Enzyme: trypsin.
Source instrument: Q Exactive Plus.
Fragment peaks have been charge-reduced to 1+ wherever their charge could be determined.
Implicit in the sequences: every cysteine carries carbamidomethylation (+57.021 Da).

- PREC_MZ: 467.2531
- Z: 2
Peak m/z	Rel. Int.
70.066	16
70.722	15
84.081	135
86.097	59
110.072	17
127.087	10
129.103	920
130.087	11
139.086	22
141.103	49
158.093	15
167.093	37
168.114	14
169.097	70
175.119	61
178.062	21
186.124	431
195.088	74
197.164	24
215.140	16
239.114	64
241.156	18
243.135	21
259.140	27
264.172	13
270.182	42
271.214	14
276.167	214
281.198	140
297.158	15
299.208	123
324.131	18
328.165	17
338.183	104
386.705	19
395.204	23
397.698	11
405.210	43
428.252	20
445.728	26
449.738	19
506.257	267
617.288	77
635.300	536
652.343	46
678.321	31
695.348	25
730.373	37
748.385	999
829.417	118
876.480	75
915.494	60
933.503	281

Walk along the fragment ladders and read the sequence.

Taking the precursor at m/z 467.2531 with its charge of 2+, we get a neutral mass of 932.492 Da.

y fragments, read from the C-terminus, starting with one water and one proton (19.018):
y1 175.119: +156.101 = R
y2 276.167: +101.048 = T
y3 405.210: +129.043 = E
y4 506.257: +101.047 = T
y5 635.300: +129.043 = E
y6 748.385: +113.085 = L/I
y7 876.480: +128.095 = K
MH+ exceeds the last y ion by 57.02, corresponding to G

b series | from N-terminus | start H+ (1.007):
b2 186.124: +185.117 = a gap consistent with G + K
b3 299.208: +113.084 = L/I
b4 428.252: +129.044 = E

The spectrum is assigned to GKLETETR, calculated mass 932.493 Da. The mass differences alone cannot distinguish L from I.

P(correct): 0.99
Assigned peaks: {"175.119": "y1", "276.167": "y2", "405.210": "y3", "506.257": "y4", "635.300": "y5", "748.385": "y6", "876.480": "y7", "186.124": "b2", "299.208": "b3", "428.252": "b4", "158.093": "y1-NH3", "259.140": "y2-NH3", "617.288": "y5-H2O", "730.373": "y6-H2O", "168.114": "b2-H2O", "169.097": "b2-NH3", "281.198": "b3-H2O", "271.214": "a3", "933.503": "prec", "215.140": "int LE-CO", "243.135": "int LE", "84.081": "K-NH3 immonium", "86.097": "L/I immonium"}